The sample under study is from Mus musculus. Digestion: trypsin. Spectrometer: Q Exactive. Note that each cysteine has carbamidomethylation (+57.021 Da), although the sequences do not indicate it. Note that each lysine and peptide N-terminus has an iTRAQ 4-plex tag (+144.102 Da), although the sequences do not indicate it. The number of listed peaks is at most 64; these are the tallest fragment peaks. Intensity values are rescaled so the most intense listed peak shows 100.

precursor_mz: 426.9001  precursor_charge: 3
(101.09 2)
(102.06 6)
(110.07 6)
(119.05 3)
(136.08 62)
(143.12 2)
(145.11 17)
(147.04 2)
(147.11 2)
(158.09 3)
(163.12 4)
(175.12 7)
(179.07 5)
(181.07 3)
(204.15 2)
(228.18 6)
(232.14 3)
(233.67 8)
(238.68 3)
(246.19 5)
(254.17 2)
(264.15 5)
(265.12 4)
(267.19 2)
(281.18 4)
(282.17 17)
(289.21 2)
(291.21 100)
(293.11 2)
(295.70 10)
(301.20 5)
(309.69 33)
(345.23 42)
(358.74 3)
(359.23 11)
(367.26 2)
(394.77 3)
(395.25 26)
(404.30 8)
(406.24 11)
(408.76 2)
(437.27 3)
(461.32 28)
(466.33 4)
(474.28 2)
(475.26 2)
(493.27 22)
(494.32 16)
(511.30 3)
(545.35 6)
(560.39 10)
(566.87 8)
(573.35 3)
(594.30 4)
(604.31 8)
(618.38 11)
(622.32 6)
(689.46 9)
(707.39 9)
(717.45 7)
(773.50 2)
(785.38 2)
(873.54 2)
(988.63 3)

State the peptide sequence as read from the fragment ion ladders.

Precursor (3+) at m/z 426.9001: neutral mass 1277.678 Da.

Stepping through the y ions from the C-terminus, beginning from water plus a proton (19.018):
y1 291.21: +272.19 = K(+144.10)
y2 406.24: +115.03 = D
y3 493.27: +87.03 = S
y4 622.32: +129.05 = E
y5 785.38: +163.06 = Y
Spacing between the final y ion and MH+: 493.31 = a gap, not read here

b-ion series, N-terminus onward, starting at 1.007 (a proton):
b1 282.17: +281.16 = H with the terminal +144.10
b2 395.25: +113.08 = L/I
b3 494.32: +99.07 = V

Match: HLVYESDK, calculated mass 1277.686 Da. Note that the steps do not separate L from I.

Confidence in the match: high
Fragment annotation:
y1: 291.21
y2: 406.24
y3: 493.27
y4: 622.32
y5: 785.38
b1: 282.17
b2: 395.25
b3: 494.32
y3-H2O: 475.26
y4-H2O: 604.31
a1: 254.17
a2: 367.26
a3: 466.33
int(YE-CO): 265.12
int(YE): 293.11
immonium E: 102.06
immonium H: 110.07
immonium Y: 136.08
whole tag: 145.11